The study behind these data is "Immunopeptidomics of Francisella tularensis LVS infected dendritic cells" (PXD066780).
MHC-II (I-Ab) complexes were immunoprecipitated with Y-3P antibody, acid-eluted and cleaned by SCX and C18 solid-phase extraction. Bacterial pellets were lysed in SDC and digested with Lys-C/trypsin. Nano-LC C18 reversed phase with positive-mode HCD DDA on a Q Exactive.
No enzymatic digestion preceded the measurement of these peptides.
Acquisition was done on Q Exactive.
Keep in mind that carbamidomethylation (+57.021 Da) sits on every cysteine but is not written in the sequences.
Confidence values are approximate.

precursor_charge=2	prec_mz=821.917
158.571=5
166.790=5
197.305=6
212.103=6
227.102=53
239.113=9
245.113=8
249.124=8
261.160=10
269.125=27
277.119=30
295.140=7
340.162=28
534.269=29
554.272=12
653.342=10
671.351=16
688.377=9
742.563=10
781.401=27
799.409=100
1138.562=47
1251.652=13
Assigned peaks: 245.11 [y2], 239.11 [b2], 671.35 [b6], 799.41 [b7], 534.27 [b10 2+], 1138.56 [b11], 1251.65 [b12], 227.10 [y2-H2O], 554.27 [b5-H2O], 653.34 [b6-H2O], 781.40 [b7-H2O], 212.10 [PN internal], 249.12 [FE-CO internal], 261.16 [IF internal], 269.13 [PNG internal], 277.12 [FE internal], 340.16 [QPN internal]
Proposed sequence: HTVSFVQPNGAIFEP (confidence 0.99)
Monoisotopic mass: 1641.8151 Da
Explained intensity: 91%
Order taken from the database: H1-T2, V3-V6, P8-G10, E14-P15